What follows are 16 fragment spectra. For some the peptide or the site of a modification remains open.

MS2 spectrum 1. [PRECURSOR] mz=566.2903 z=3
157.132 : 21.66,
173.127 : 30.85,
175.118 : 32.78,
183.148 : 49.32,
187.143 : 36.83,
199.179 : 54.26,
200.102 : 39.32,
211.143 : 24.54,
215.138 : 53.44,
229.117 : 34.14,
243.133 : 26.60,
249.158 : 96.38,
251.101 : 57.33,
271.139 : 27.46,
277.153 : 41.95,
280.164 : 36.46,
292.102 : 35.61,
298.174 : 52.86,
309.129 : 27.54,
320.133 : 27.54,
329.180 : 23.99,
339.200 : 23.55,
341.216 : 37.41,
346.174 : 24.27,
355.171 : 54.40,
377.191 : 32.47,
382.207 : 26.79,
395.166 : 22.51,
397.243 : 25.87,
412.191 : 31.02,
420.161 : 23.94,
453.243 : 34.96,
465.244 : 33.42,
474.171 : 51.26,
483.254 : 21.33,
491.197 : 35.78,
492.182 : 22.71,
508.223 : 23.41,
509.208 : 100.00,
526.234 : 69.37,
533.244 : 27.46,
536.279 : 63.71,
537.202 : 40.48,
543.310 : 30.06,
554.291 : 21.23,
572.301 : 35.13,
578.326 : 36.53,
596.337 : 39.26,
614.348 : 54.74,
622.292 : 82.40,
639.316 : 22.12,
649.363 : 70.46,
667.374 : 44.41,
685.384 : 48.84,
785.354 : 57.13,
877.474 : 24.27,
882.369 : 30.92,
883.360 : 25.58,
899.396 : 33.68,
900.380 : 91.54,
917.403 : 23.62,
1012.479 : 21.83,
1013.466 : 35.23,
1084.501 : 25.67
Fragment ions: [(509.208, "y_5-NH3"), (622.292, "y_6-NH3"), (526.234, "y_5"), (785.354, "y_7-NH3"), (614.348, "b_6"), (355.171, "y_3"), (215.138, "b_2"), (298.174, "b_3-H2O"), (685.384, "b_7"), (667.374, "b_7-H2O"), (200.102, "y_2-H2O"), (596.337, "b_6-H2O"), (187.143, "a_2"), (899.396, "y_8"), (412.191, "y_4"), (882.369, "y_8-NH3"), (543.310, "b_5"), (309.129, "internal NGH"), (271.139, "internal QAA"), (397.243, "b_4-H2O"), (877.474, "b_9-H2O"), (329.180, "internal TVQ"), (395.166, "y_4-NH3"), (639.316, "y_6"), (1012.479, "y_9")]
Likeliest peptide: ITTVQAAID[Dehydrated]YINGHQA
Conf.: uncertain
Not ruled out: ITT[Dehydrated]VQAAIDYINGHQA (outside chance); IT[Dehydrated]TVQAAIDYINGHQA (outside chance)
Positional isomers that this scan does not fully resolve.

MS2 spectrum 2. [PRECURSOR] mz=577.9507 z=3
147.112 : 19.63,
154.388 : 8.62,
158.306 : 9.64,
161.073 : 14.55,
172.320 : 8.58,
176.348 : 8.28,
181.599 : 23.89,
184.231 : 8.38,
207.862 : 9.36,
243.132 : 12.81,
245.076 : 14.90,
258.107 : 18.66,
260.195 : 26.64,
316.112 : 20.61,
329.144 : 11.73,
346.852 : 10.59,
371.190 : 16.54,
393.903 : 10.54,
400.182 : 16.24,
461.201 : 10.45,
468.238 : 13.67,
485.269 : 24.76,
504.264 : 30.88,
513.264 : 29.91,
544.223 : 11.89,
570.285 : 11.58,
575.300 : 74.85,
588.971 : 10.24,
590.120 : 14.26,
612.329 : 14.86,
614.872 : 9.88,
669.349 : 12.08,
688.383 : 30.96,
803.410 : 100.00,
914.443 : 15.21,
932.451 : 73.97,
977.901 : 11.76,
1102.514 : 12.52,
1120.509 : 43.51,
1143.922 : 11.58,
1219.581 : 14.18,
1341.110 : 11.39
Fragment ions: [(803.410, "y_7"), (575.300, "y_5"), (932.451, "y_8"), (1120.509, "y_10"), (688.383, "y_6"), (504.264, "y_4"), (513.264, "b_6"), (260.195, "y_2"), (485.269, "a_6"), (316.112, "internal ADQ[Deamidated]"), (147.112, "y_1"), (258.107, "internal GAE"), (371.190, "internal GAEL"), (400.182, "b_5"), (914.443, "y_8-H2O"), (245.076, "internal ED"), (612.329, "b_7"), (1219.581, "y_11"), (243.132, "internal EL"), (669.349, "b_8"), (329.144, "internal AGAE")]
Likeliest peptide: AAGAELVGMEDLADQ[Deamidated]IK
Conf.: probable
Molecular formula: C73H122N18O28S
Cleavages seen: 11 of 16

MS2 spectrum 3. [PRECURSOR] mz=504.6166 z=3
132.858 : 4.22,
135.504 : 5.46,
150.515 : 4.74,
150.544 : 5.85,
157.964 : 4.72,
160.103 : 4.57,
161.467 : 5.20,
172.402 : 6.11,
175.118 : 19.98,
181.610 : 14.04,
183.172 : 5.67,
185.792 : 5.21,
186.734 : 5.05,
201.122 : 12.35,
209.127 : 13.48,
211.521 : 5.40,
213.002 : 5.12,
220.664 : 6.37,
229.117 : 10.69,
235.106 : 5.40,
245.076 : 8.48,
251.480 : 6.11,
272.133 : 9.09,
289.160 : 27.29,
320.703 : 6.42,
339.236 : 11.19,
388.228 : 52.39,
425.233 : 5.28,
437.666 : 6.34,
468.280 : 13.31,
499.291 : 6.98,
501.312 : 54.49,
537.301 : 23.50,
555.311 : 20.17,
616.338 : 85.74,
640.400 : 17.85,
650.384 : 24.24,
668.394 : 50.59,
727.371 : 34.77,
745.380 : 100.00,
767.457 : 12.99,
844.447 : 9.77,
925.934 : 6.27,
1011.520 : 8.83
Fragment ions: [(745.380, "y_6"), (616.338, "y_5"), (501.312, "y_4"), (388.228, "y_3"), (668.394, "b_6"), (727.371, "y_6-H2O"), (289.160, "y_2"), (650.384, "b_6-H2O"), (537.301, "b_5-H2O"), (555.311, "b_5"), (175.118, "y_1"), (640.400, "a_6"), (209.127, "b_2-NH3"), (468.280, "b_4"), (767.457, "b_7"), (201.122, "internal SL"), (339.236, "b_3"), (229.117, "internal VE"), (844.447, "y_7"), (272.133, "y_2-NH3"), (245.076, "internal ED")]
Likeliest peptide: [Delta:H(2)C(2)]-AKLESLVEDLVNR
Conf.: probable
Cleavages seen: 10 of 12

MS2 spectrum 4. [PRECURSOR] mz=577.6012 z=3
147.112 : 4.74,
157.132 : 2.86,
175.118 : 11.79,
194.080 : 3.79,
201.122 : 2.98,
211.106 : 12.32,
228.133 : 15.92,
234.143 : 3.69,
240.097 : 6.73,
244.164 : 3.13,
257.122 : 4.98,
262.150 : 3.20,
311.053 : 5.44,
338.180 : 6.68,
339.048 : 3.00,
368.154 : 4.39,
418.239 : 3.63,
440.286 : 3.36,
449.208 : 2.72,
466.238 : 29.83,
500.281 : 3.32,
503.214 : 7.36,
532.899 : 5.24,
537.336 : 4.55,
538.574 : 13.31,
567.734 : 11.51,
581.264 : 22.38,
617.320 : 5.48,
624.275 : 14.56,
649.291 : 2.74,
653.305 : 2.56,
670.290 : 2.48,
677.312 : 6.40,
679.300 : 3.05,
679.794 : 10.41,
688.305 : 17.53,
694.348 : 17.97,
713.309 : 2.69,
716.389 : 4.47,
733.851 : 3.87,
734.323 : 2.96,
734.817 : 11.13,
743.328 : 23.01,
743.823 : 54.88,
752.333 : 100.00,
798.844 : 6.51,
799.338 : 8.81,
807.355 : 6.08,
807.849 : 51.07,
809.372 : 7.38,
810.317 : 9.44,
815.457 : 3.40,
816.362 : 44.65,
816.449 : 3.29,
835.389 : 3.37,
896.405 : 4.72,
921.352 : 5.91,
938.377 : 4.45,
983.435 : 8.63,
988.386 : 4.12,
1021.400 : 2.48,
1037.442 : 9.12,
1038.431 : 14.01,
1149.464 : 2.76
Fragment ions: [(752.333, "y_12++"), (743.823, "y_12-NH3++"), (807.849, "y_13-NH3++"), (816.362, "y_13++"), (466.238, "y_3"), (743.328, "y_12-H2O++"), (581.264, "y_4"), (694.348, "y_5"), (688.305, "y_11++"), (228.133, "b_2"), (624.275, "y_10++"), (211.106, "b_2-NH3"), (175.118, "y_1"), (567.734, "y_9++"), (679.794, "y_11-NH3++"), (1037.442, "b_9"), (983.435, "y_8"), (809.372, "y_6"), (338.180, "y_2"), (807.355, "y_13-H2O++"), (257.122, "internal QQ"), (896.405, "y_7"), (835.389, "b_7"), (679.300, "y_11-H2O++"), (449.208, "y_3-NH3")]
Likeliest peptide: VQQQLESSDLDQYR + a sodium ion in place of a proton (+21.982 Da) (site open)
Conf.: probable

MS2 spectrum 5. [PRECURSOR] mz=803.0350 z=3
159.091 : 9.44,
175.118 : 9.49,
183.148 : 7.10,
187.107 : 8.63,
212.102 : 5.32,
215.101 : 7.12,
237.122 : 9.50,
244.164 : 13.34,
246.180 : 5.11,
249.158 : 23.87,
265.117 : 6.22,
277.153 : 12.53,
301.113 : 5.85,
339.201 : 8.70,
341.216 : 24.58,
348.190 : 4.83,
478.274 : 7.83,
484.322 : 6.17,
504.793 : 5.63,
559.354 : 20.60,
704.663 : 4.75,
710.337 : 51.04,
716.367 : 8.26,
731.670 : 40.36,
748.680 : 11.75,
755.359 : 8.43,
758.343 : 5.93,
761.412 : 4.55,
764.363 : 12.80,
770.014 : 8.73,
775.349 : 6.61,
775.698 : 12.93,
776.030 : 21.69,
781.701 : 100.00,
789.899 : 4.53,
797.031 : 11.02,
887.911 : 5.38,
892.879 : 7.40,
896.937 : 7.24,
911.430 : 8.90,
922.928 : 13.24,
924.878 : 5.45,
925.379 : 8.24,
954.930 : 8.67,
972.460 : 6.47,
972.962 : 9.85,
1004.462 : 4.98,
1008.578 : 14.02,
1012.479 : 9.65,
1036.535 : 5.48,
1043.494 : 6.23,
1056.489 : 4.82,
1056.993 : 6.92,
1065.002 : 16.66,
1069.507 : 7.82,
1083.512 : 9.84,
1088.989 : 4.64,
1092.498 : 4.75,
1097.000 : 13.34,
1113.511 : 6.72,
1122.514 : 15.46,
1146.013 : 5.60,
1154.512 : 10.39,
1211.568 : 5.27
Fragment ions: nothing assigned
Likeliest peptide: not identified

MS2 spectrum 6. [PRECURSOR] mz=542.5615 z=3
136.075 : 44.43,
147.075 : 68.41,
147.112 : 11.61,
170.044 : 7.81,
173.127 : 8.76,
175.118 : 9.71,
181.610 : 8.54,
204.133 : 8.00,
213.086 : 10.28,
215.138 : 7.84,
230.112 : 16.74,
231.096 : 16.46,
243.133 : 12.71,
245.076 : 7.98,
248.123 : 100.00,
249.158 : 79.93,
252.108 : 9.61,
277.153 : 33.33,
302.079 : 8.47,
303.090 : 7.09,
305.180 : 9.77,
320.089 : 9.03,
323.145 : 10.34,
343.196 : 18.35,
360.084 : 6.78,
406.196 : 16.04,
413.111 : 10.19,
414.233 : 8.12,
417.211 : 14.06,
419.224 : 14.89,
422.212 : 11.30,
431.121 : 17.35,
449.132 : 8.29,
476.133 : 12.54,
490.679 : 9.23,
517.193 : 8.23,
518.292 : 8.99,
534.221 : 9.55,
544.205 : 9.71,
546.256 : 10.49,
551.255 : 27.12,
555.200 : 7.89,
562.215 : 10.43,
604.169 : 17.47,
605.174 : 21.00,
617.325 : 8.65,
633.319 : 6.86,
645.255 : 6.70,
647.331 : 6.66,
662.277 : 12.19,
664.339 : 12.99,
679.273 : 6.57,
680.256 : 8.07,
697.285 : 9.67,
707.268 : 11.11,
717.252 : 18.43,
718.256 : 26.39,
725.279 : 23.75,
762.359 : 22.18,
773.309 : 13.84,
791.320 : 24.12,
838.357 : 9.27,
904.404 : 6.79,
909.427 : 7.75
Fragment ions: [(762.359, "y_7"), (717.252, "b_6"), (604.169, "b_5"), (419.224, "y_4"), (147.112, "y_1"), (422.212, "b_4"), (323.145, "b_3"), (305.180, "y_3"), (252.108, "b_2"), (518.292, "y_5"), (204.133, "y_2"), (909.427, "y_8"), (647.331, "y_6"), (679.273, "y_12-NH3++")]
Likeliest peptide: HNAVEIFDEVNTGK with an iron(III) ion in place of three protons (+52.911 Da) (unlocalised)
Conf.: probable

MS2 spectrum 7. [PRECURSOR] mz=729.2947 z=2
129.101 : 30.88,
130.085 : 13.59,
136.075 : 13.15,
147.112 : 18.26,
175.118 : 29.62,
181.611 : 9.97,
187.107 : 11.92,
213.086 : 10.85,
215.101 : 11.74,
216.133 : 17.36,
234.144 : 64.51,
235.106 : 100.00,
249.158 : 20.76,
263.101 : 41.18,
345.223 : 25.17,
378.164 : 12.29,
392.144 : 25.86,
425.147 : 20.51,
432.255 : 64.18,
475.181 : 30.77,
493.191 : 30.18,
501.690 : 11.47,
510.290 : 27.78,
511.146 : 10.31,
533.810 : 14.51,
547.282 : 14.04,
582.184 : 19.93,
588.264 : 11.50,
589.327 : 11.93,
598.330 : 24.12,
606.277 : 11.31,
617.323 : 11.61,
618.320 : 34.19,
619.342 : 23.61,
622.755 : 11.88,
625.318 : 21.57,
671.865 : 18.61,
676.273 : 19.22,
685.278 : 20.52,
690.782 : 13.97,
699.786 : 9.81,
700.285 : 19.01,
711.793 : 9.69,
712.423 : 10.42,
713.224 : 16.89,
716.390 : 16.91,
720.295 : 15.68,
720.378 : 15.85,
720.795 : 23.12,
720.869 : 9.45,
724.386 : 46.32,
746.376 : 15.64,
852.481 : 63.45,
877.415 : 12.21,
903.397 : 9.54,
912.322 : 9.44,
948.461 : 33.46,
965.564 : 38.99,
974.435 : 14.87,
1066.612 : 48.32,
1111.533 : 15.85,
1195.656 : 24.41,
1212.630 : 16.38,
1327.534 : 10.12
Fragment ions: [(432.255, "y_4"), (618.320, "y_6"), (948.461, "y_9"), (175.118, "y_1"), (345.223, "y_3"), (720.795, "prec-H2O++ 13C"), (720.295, "prec-H2O++"), (746.376, "y_7"), (547.282, "y_5"), (877.415, "y_8"), (187.107, "a_2"), (215.101, "b_2")]
Likeliest peptide: DVLEAMQADSGIR with an iron(III) ion in place of three protons (+52.911 Da); the site is not settled
Conf.: probable

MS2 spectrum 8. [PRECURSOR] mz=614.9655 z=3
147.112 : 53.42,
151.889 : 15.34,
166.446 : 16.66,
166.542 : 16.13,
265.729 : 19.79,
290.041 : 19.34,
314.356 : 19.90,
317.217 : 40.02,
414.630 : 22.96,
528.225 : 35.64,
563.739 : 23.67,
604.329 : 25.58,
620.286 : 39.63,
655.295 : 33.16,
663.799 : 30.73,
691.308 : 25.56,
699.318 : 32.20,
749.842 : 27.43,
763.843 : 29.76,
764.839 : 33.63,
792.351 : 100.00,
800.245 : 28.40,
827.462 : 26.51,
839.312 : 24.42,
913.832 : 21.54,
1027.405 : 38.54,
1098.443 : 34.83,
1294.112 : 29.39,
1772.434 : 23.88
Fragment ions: [(792.351, "b_15++"), (147.112, "y_1"), (317.217, "y_3"), (620.286, "b_11++"), (528.225, "b_9++"), (655.295, "b_12-NH3++"), (699.318, "b_13++"), (663.799, "b_12++"), (763.843, "b_14++"), (604.329, "y_6"), (563.739, "b_10++")]
Likeliest peptide: M[Oxidation]AERPEVQ[Ammonia-loss]DALSAEGLK
Conf.: favoured

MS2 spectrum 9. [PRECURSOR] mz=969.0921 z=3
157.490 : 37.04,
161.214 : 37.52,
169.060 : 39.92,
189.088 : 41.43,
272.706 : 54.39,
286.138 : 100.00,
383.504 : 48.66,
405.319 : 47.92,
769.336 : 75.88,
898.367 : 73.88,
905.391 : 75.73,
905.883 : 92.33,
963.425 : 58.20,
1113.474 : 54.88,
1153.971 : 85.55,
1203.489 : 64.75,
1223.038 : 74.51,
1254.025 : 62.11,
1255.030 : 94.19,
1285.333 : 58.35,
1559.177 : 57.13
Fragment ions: [(286.138, "b_3"), (1153.971, "y_20++"), (898.367, "y_7"), (1254.025, "y_22++"), (963.425, "prec-NH3+++"), (169.060, "b_2-H2O")]
Likeliest peptide: EGVITVEDGTGLQDELDVVEGM[Oxidation]QFDR with a potassium ion in place of a proton (+37.956 Da); the site is not settled
Conf.: uncertain

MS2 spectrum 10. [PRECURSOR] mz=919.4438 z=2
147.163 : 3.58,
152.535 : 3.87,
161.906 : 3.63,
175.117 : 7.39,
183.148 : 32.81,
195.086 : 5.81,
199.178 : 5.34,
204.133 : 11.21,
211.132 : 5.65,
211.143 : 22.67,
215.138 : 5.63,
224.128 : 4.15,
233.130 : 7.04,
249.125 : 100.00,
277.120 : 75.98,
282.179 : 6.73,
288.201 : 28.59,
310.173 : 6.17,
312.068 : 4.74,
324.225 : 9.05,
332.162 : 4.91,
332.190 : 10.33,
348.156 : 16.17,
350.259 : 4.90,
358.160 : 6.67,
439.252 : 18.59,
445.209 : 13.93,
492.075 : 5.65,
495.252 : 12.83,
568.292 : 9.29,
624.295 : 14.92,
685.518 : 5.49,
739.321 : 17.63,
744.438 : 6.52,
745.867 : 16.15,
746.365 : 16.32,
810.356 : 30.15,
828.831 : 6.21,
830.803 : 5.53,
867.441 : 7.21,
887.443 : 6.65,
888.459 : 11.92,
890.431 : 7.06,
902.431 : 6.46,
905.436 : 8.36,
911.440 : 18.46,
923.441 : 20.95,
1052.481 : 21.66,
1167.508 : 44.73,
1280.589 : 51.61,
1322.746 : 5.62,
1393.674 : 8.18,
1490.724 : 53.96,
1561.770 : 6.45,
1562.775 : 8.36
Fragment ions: [(249.125, "a_2"), (277.120, "b_2"), (1490.724, "y_13"), (1280.589, "y_11"), (1167.508, "y_10"), (183.148, "internal PI-CO"), (810.356, "y_7"), (211.143, "internal PI"), (1052.481, "y_9"), (923.441, "y_8"), (439.252, "internal PILD"), (739.321, "y_6"), (746.365, "y_13++ 13C"), (348.156, "b_3"), (745.867, "y_13++"), (624.295, "y_5"), (445.209, "b_4"), (495.252, "y_4"), (204.133, "y_2"), (332.190, "y_3"), (568.292, "internal PILDE"), (324.225, "internal PIL"), (1562.775, "y_14 13C"), (905.436, "y_8-H2O"), (1393.674, "y_12"), (282.179, "internal IAP"), (358.160, "internal LDE"), (1561.770, "y_14")]
Likeliest peptide: M[Dioxidation]IAPILDEIADEYQGK
Conf.: probable
Molecular formula: C80H128N18O29S
Cleavages seen: 13 of 15

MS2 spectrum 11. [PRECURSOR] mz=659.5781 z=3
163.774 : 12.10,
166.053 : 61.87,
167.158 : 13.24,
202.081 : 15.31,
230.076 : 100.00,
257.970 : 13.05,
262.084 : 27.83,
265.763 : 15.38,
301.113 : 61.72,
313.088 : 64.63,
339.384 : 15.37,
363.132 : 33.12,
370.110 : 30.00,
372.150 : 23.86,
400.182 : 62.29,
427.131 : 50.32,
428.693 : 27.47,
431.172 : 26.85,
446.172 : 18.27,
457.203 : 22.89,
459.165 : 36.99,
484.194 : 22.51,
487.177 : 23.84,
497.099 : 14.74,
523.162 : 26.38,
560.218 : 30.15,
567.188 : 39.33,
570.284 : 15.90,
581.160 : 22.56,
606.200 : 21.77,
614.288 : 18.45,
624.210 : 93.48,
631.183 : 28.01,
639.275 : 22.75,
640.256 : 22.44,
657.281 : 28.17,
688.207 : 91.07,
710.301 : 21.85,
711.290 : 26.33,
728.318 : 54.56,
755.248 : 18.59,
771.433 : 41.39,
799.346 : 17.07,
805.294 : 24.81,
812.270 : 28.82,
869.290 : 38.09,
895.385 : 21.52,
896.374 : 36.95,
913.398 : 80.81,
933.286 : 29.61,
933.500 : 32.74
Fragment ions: [(230.076, "b_2"), (624.210, "y_7-CH4SO"), (688.207, "y_7"), (913.398, "b_11"), (313.088, "y_2"), (301.113, "b_3"), (728.318, "b_8"), (427.131, "y_4"), (567.188, "y_6-CH4SO"), (869.290, "y_10-CH4SO"), (896.374, "b_11-NH3"), (370.110, "y_3"), (933.286, "y_10"), (812.270, "y_9-CH4SO"), (657.281, "b_7"), (631.183, "y_6"), (262.084, "internal GGM[Oxidation]"), (711.290, "b_8-NH3"), (372.150, "b_4"), (487.177, "b_5"), (639.275, "b_7-H2O"), (640.256, "b_7-NH3"), (710.301, "b_8-H2O"), (895.385, "b_11-H2O"), (755.248, "y_8-CH4SO"), (202.081, "a_2")]
Likeliest peptide: NDAADLGAAGGMGGMGGM[Oxidation]GGM[Dioxidation]M
Conf.: favoured
Not ruled out: NDAADLGAAGGMGGMGGM[Oxidation]GGMM[Dioxidation] (outside chance)
Positional isomers that this scan does not fully resolve.

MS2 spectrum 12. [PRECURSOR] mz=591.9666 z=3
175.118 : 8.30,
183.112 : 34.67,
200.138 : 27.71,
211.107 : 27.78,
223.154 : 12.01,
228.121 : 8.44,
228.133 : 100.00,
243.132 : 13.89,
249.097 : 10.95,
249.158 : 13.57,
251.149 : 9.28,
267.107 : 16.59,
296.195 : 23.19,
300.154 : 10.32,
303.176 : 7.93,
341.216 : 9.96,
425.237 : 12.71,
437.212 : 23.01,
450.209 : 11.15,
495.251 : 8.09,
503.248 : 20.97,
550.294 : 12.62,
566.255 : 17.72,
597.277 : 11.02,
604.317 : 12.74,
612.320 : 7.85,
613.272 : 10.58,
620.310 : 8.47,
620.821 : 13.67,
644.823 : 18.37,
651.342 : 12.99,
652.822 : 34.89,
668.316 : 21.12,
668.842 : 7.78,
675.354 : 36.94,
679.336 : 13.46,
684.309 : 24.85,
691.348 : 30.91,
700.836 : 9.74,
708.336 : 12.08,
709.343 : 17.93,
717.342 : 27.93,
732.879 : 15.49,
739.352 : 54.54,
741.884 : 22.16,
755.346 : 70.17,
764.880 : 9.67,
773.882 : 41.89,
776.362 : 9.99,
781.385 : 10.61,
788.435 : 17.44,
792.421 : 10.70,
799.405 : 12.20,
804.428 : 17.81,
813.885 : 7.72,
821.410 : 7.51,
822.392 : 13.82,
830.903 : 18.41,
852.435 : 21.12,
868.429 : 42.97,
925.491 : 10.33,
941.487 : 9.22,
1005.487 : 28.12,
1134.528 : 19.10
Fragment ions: [(228.133, "b_2"), (739.352, "y_6"), (773.882, "y_13++"), (675.354, "y_6-CH4SO"), (652.822, "y_11++"), (1005.487, "y_8"), (717.342, "y_12++"), (211.107, "b_2-NH3"), (200.138, "a_2"), (741.884, "y_13-CH4SO++"), (668.316, "y_5"), (852.435, "y_7"), (503.248, "y_8++"), (1134.528, "y_9"), (830.903, "y_14++"), (788.435, "y_7-CH4SO"), (243.132, "internal LE"), (822.392, "y_14-NH3++"), (620.821, "y_11-CH4SO++"), (604.317, "y_5-CH4SO"), (708.336, "y_12-H2O++"), (450.209, "y_3"), (597.277, "y_4"), (300.154, "internal LEG"), (341.216, "b_3"), (764.880, "y_13-H2O++"), (941.487, "y_8-CH4SO"), (175.118, "y_1"), (303.176, "y_2")]
Likeliest peptide: LNLEGLEH[Oxidation]IAAFM[Oxidation]QR
Conf.: uncertain

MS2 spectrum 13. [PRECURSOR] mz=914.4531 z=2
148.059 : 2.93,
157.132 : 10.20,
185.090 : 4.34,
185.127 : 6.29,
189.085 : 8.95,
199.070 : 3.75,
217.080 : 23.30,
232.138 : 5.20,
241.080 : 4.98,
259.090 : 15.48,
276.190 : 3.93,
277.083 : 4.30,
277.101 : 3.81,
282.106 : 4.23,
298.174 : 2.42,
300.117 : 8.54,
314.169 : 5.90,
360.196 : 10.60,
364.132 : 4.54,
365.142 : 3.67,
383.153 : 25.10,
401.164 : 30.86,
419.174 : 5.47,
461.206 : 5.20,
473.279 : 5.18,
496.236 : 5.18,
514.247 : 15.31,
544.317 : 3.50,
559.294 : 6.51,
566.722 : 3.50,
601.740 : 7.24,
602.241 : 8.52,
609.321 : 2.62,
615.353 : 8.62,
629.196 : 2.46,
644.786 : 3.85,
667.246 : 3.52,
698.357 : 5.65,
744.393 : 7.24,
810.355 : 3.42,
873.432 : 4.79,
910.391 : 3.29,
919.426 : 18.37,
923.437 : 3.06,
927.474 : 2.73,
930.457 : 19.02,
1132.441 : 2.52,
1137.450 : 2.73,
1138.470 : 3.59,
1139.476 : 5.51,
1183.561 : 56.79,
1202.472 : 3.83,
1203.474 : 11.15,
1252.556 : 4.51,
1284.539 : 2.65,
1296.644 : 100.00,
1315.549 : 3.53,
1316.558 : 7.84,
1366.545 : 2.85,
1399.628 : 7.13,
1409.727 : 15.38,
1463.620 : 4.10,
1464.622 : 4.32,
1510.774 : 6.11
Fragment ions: [(1296.644, "y_13"), (1183.561, "y_12"), (401.164, "b_4-H2O"), (217.080, "b_2"), (930.457, "y_9"), (259.090, "internal EE"), (1409.727, "y_14"), (514.247, "b_5-H2O"), (360.196, "y_3"), (157.132, "internal AI-CO"), (189.085, "a_2"), (615.353, "y_6"), (300.117, "b_3-H2O"), (744.393, "y_7"), (185.127, "internal AI"), (1510.774, "y_15"), (419.174, "b_4"), (232.138, "y_2"), (473.279, "y_4"), (241.080, "internal EE-H2O"), (873.432, "y_8"), (199.070, "b_2-H2O"), (544.317, "y_5")]
Likeliest peptide: DTTTIID[Dehydrated]GVGEEAAIQGR
Conf.: probable
Molecular formula: C76H126N22O30
Cleavages seen: 13 of 17

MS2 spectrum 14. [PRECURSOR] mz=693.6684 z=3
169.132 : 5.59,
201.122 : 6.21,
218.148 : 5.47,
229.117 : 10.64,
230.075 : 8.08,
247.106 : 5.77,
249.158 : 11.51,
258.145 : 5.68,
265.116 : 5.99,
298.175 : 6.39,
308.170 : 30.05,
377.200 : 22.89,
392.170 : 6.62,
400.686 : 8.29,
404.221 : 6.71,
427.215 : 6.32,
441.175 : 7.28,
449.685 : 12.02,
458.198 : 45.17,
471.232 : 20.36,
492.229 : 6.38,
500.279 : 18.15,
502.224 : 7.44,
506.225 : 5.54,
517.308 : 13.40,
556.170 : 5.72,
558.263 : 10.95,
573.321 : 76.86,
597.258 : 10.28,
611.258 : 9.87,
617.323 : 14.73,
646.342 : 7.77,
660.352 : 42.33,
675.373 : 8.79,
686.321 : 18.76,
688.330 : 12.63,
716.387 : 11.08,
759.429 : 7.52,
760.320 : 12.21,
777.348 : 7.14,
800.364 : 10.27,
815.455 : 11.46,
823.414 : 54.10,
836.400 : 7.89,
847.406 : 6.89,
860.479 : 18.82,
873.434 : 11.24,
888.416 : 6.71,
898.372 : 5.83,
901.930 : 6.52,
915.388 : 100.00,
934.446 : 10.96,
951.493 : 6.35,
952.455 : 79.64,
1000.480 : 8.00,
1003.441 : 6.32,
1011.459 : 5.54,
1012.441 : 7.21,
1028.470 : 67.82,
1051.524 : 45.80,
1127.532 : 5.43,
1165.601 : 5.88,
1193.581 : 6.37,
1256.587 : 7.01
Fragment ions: [(915.388, "b_7"), (952.455, "y_8"), (573.321, "y_5"), (1028.470, "b_8"), (823.414, "y_7"), (1051.524, "y_9"), (458.198, "b_7++"), (660.352, "y_6"), (308.170, "b_2"), (377.200, "y_3"), (471.232, "b_3"), (686.321, "b_5"), (688.330, "y_12-H2O++"), (449.685, "b_7-NH3++"), (934.446, "y_8-H2O"), (558.263, "b_4"), (229.117, "internal DL"), (800.364, "b_6"), (400.686, "b_6++"), (230.075, "internal ND"), (1000.480, "a_8"), (1256.587, "b_10"), (392.170, "b_6-NH3++"), (298.175, "internal PVT"), (427.215, "internal PVTE"), (201.122, "internal VT"), (258.145, "y_2-H2O"), (506.225, "b_8-NH3++"), (1127.532, "b_9")]
Likeliest peptide: IH[Carbamidomethyl]YSQNDLVEYSPVTEK
Conf.: favoured
Not ruled out: [Carbamidomethyl]-IHYSQNDLVEYSPVTEK (outside chance)
Positional isomers that this scan does not fully resolve.

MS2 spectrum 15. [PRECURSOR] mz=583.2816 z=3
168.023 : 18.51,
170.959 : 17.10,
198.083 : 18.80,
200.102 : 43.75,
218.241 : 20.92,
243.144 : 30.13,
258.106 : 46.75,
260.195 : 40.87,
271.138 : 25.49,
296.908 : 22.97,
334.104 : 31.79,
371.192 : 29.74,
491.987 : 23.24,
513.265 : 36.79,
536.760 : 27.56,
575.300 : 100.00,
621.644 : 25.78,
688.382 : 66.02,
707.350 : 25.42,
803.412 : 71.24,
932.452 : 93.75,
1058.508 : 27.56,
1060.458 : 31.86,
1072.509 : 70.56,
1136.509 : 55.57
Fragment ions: [(575.300, "y_5"), (932.452, "y_8"), (803.412, "y_7"), (1072.509, "y_10-CH4SO"), (688.382, "y_6"), (1136.509, "y_10"), (258.106, "internal GAE"), (200.102, "b_3"), (260.195, "y_2"), (513.265, "b_6"), (1060.458, "b_11"), (334.104, "internal GM[Oxidation]E"), (243.144, "a_4"), (371.192, "internal GAEL"), (271.138, "b_4")]
Likeliest peptide: AAGAELVGM[Oxidation]EDLADQ[Deamidated]IK
Conf.: probable
Molecular formula: C73H122N18O29S
Cleavages seen: 9 of 16

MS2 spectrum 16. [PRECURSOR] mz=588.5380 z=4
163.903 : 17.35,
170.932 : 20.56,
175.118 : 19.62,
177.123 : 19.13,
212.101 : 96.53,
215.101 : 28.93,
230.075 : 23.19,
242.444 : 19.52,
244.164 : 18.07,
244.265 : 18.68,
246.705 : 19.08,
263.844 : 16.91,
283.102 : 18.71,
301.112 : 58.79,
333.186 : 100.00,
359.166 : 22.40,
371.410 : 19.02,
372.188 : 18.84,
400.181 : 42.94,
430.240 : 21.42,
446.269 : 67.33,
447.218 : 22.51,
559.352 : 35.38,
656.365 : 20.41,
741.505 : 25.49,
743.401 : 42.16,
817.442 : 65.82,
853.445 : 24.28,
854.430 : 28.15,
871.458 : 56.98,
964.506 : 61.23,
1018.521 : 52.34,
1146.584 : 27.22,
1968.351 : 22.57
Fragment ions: [(333.186, "y_3"), (446.269, "y_4"), (301.112, "internal DGGA"), (871.458, "y_8"), (1018.521, "y_9"), (400.181, "b_5"), (743.401, "y_7"), (559.352, "y_5"), (215.101, "b_2"), (854.430, "y_8-NH3"), (1146.584, "y_10"), (853.445, "y_8-H2O"), (230.075, "internal DGG"), (656.365, "y_6"), (175.118, "y_1"), (372.188, "a_5")]
Likeliest peptide: VDGGAVANNFLM[Oxidation]QFQSD[Dehydrated]ILGTR
Conf.: probable
Not ruled out: VDGGAVANNFLM[Oxidation]QFQS[Dehydrated]DILGTR (outside chance)
Positional isomers that this scan does not fully resolve.
Molecular formula: C102H159N29O33S
Cleavages seen: 11 of 21

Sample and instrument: Proteins were cut into peptides with trypsin. For these measurements the instrument was Orbitrap Fusion Lumos and fragmentation was done by HCD.